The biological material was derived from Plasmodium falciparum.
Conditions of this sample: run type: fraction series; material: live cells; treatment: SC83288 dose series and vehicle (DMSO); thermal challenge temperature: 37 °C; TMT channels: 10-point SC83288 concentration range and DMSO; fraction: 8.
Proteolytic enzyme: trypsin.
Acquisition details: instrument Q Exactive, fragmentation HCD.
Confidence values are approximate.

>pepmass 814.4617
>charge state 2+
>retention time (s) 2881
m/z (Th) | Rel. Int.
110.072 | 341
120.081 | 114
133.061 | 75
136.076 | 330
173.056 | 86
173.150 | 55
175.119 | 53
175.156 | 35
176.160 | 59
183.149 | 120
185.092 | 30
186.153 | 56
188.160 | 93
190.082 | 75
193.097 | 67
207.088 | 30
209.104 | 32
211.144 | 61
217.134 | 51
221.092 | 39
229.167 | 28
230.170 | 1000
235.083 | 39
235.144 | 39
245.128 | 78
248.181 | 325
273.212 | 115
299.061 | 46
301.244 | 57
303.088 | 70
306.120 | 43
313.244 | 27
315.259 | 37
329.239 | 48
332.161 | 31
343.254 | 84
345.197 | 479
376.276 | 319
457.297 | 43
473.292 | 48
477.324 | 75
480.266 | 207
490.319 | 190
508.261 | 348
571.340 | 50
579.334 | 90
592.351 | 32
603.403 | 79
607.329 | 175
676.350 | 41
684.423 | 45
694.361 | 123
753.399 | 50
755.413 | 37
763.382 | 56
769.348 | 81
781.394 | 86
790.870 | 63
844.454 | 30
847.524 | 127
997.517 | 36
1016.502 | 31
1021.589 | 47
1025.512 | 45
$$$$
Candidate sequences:
- [TMT6plex]-DYVSSPFINK[TMT6plex] (prob. 99%)
Monoisotopic mass: 1626.9023 Da
Precursor error: +4.0 ppm
Explained intensity: 61%
Backbone bonds with an ion: 8 of 9
Protein match: Coatomer subunit gamma (PF3D7_1145100, Q8IHR6)
Protein positions: 741-750
Species: Plasmodium falciparum
Measured neutral mass: 1626.909 Da
Order taken from the database: P6-F7
Labelled peaks: 120.081 immonium F, 136.076 immonium Y, 185.092 int. SP, 217.134 int. PF-28, 230.170 cleaved tag, 245.128 int. PF, 332.161 int. SPF, 345.197 b1, 376.276 y1, 473.292 y2-17, 480.266 a2, 490.319 y2, 508.261 b2, 579.334 a3, 603.403 y3, 607.329 b3, 676.350 b4-18, 694.361 b4, 753.399 a5, 763.382 b5-18, 781.394 b5, 847.524 y5, 997.517 a7, 1021.589 y7, 1025.512 b7